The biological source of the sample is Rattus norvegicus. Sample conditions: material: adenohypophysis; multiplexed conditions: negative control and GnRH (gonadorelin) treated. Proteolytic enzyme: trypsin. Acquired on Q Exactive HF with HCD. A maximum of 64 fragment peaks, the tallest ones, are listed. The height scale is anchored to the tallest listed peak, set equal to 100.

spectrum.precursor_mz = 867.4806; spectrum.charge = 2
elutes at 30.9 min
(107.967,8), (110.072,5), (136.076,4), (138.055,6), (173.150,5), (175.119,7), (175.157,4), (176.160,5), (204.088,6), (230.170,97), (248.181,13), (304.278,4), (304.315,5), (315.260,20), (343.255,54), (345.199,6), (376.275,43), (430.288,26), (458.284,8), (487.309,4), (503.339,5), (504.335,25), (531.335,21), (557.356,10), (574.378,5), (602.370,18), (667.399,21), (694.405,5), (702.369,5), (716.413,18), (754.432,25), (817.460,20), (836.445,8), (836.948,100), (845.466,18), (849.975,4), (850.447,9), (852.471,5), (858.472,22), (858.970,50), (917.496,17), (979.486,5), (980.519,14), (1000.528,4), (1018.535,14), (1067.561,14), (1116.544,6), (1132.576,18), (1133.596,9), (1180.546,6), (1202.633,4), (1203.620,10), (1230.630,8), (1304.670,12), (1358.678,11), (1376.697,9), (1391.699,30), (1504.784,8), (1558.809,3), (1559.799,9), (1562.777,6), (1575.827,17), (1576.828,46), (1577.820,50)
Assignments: y1 376.275, y2 504.335, y3 667.399, y4 754.432, y5 917.496, y6 1018.535, y7 1132.576, y8 1203.620, y9 1304.670, y10 1391.699, b1 343.255, b2 430.288, b3 531.335, b4 602.370, b5 716.413, b6 817.460, b7 980.519, b8 1067.561, b9 1230.630, b10 1358.678, y2-NH3 487.309, y6-H2O 1000.528, a1 315.260, a3 503.339, a4 574.378, a9 1202.633, p-H2O++ 858.472, p-NH3++ 858.970, imm. Y 136.076, tag ion 230.170
Plausible peptides:
1) [+229.1629]-LSTANTYSYQK[+229.1629] (99%)
Molecular formula: C72[13C]8H126N16[15N]2O24
Calculated monoisotopic mass: 1732.9401 Da
Precursor error: +3.7 ppm
Share of listed intensity explained: 60%
Backbone bonds with an ion: 10 of 10
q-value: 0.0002
Observed mass: 1732.947 Da
Residues whose order the peaks leave open: none